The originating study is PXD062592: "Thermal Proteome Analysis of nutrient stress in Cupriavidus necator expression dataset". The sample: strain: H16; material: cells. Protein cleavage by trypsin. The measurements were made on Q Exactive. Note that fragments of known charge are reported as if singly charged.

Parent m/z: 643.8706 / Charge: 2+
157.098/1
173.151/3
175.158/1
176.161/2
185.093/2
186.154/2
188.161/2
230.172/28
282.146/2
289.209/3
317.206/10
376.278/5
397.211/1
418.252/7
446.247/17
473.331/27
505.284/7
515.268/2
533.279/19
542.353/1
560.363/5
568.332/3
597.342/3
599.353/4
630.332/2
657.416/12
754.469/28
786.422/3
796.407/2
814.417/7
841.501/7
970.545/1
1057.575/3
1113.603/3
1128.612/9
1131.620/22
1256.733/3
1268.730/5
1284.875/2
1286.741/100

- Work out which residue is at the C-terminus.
  K, lysine.

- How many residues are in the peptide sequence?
  A total of 8 residues.

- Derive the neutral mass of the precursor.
  The expression (m/z − 1.00728) × 2 evaluates to 1285.727 Da.

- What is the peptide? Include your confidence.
  [+229.1629]-SESPPSPK[+229.1629]
Confidence: firm, 99%

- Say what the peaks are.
  376.278: y1, 473.331: y2, 560.363: y3, 657.416: y4, 754.469: y5, 841.501: y6, 970.545: y7, 317.206: b1, 446.247: b2, 533.279: b3, 630.332: b4, 814.417: b6, 542.353: y3-H2O, 515.268: b3-H2O, 796.407: b6-H2O, 289.209: a1, 418.252: a2, 505.284: a3, 786.422: a6, 1286.741: p, 157.098: SP-CO internal, 185.093: SP internal, 282.146: SPP internal, 230.172: intact tag

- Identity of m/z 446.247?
  The peak at m/z 446.247 is assigned to b2, which represents the first 2 residues (SE), charge 1+.

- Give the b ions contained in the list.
  b1, b2, b3, b4 and b6.

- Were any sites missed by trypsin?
  No, none.